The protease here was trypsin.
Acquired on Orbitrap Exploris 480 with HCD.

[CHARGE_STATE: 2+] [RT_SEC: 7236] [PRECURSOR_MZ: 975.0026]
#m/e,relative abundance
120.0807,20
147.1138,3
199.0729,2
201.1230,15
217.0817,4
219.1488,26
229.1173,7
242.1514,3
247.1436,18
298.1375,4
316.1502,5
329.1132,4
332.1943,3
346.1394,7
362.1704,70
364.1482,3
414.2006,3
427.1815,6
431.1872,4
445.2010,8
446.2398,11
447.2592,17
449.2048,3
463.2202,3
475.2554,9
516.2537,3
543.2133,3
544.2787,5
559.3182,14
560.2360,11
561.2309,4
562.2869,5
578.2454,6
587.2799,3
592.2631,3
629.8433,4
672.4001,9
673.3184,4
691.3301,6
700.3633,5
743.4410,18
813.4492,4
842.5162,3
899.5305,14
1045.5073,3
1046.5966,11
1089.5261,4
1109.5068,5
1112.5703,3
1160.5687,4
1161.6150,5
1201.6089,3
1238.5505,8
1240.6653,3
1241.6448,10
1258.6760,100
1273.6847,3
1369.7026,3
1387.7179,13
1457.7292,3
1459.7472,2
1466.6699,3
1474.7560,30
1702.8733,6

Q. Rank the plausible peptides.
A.
- FVDISEPDFGVALLNNAK (99%)

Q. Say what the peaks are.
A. 1258.6760 [y12+], 362.1704 [b3+], 1474.7560 [y14+], 219.1488 [a2+], 120.0807 [imm(F)], 247.1436 [b2+], 743.4410 [y7+], 447.2592 [a4+], 201.1230 [y2-NH3+], 559.3182 [y5+], 899.5305 [y9+], 1387.7179 [y13+], 1046.5966 [y10+], 446.2398 [y4+], 1241.6448 [y12-NH3+], 672.4001 [y6+], 475.2554 [b4+], 229.1173 [int. DI], 691.3301 [b6+], 1702.8733 [y16+], 562.2869 [b5+], 544.2787 [b5-H2O+], 1161.6150 [y11+], 316.1502 [int. DIS], 673.3184 [b6-H2O+], 298.1375 [int. DIS-H2O], 629.8433 [y12++], 217.0817 [int. SE], 587.2799 [int. PDFGVA], 332.1943 [y3+], 1457.7292 [y14-NH3+], 842.5162 [y8+], 147.1138 [y1+], 1240.6653 [y12-H2O+], 1369.7026 [y13-H2O+], 199.0729 [int. SE-H2O]

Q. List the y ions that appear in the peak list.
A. y1, y3, y4, y5, y6, y7, y8, y9, y10, y11, y12, y13, y14 and y16.